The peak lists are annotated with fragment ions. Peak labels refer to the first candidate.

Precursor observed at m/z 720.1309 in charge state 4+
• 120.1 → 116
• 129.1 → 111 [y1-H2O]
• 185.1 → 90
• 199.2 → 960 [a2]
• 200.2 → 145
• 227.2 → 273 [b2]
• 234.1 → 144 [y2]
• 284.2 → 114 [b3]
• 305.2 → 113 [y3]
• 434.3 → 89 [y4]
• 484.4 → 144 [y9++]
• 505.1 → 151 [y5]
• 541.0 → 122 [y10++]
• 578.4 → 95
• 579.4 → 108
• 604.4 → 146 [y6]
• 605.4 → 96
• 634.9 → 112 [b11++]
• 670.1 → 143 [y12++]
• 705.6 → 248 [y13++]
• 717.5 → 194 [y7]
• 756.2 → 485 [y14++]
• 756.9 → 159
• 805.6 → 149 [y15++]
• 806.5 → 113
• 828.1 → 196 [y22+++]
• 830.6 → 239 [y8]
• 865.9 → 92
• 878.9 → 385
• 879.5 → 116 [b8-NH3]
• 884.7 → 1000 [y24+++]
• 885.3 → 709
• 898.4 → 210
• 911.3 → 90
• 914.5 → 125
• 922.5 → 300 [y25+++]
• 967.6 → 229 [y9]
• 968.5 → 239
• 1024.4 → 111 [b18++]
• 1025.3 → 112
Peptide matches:
* LLGLNRDNEDQVTAEELHLIVAEASK - 0.99
Monoisotopic mass: 2876.4880 Da
Precursor error: +2.3 ppm
Explained intensity: 67%
Bonds covered: 17 of 25
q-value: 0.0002

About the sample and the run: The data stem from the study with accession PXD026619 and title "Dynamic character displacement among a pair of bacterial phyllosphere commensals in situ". Species in the dataset: Rhizobium sp. Leaf68 and Sphingomonas sp. Leaf257. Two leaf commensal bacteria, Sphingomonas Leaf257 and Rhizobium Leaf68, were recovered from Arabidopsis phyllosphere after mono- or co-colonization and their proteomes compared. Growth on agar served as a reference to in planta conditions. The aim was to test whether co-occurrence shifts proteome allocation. Proteolytic enzyme: trypsin. Instrument = Orbitrap Fusion; fragmentation = HCD. MS2 resolution: low (0.5 m/z tolerance).